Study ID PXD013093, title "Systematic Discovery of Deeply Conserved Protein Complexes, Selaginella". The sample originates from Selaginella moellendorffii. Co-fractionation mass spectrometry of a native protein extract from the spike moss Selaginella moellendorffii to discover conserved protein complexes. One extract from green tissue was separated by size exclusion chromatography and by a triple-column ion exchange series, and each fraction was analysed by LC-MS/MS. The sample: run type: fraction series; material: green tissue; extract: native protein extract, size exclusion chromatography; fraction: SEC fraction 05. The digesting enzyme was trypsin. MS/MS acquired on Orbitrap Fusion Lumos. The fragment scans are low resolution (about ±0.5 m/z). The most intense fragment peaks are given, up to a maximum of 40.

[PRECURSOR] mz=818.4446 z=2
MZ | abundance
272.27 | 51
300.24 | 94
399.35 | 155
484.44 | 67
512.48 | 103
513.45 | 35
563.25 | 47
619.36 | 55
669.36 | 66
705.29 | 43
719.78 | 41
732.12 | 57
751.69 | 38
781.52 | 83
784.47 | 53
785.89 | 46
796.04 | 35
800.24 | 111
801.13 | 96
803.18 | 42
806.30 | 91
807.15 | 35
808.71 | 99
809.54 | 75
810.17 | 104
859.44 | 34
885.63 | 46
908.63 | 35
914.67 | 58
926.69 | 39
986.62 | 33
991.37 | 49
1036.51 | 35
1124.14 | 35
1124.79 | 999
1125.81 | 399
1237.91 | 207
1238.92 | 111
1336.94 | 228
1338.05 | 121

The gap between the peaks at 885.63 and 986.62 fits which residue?
The interval measures 100.99 and matches threonine (T), residue mass 101.05.

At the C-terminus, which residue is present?
Residue: lysine (K).

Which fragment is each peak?
y6+ (751.69); y7+ (914.67); y9+ (1124.79); y10+ (1237.91); y11+ (1336.94); y11++ (669.36); b2+ (300.24); b3+ (399.35); b4+ (512.48); b7+ (885.63); b8+ (986.62); a2+ (272.27); a4+ (484.44); b4+ iso1 (513.45); y9+ iso1 (1125.81); y10+ iso1 (1238.92); y11+ iso1 (1338.05)

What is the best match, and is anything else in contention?
WIVLPIYTSEWTK - almost certain, 99%

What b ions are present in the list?
b2, b3, b4, b7 and b8.

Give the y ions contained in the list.
y6, y7, y9, y10 and y11.

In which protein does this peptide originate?
Protein LOW PSII ACCUMULATION 1, chloroplastic (SELMODRAFT_129404, D8T0P8), residues 216 to 228; number of other genes with the same peptide: 1.

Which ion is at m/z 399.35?
The identity of the m/z 399.35 peak is b3+: the first 3 residues (WIV), charge 1+.